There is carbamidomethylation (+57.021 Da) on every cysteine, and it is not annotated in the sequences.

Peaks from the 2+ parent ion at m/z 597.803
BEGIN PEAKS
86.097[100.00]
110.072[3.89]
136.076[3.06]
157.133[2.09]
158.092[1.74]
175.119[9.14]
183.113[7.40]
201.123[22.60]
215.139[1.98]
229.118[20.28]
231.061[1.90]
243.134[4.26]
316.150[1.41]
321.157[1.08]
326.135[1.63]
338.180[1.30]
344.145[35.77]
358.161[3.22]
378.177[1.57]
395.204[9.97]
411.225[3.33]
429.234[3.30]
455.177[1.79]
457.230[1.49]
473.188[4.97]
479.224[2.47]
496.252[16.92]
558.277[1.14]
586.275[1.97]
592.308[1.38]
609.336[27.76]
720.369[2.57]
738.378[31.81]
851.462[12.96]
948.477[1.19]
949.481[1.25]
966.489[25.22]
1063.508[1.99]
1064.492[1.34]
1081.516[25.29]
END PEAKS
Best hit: IDDLELTGYR [secure]
Formula: C52H83N13O19; Calculated mass: 1193.5928 Da; Intensity explained: 95%; Protein: Membrane protein insertase YidC (yidC, A1B0E4); Location: 101-110; Species: Paracoccus denitrificans; Neutral mass: 1193.591 Da; Order not shown by the fragments: none
Ion assignments: 86.097 is Imm-L/I, 344.145 is b3, 738.378 is y6, 609.336 is y5, 1081.516 is y9, 966.489 is y8, 201.123 is a2, 229.118 is b2, 496.252 is y4, 851.462 is y7, 395.204 is y3, 175.119 is y1, 473.188 is internal DDLE, 243.134 is internal LE, 429.234 is a4, 358.161 is internal DLE, 136.076 is Imm-Y, 720.369 is y6-18, 479.224 is y4-17, 1063.508 is y9-18, 215.139 is internal LT, 586.275 is b5, 231.061 is internal DD, 158.092 is y1-17, 326.135 is b3-18, 378.177 is y3-17, 457.230 is b4, 316.150 is a3, 592.308 is y5-17, 1064.492 is y9-17, 338.180 is y2, 949.481 is y8-18 iso1, 948.477 is y8-18, 558.277 is a5, 321.157 is y2-17

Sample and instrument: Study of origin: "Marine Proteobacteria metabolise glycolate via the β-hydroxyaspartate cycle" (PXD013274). The biological material was derived from Paracoccus denitrificans PD1222. Recorded for this sample: strain: PD1222; material: cells; time: mid-exponential phase; extract: SDS lysate, tryptic peptides (SP3). Digestion of the proteins employed trypsin. Source instrument: Q Exactive.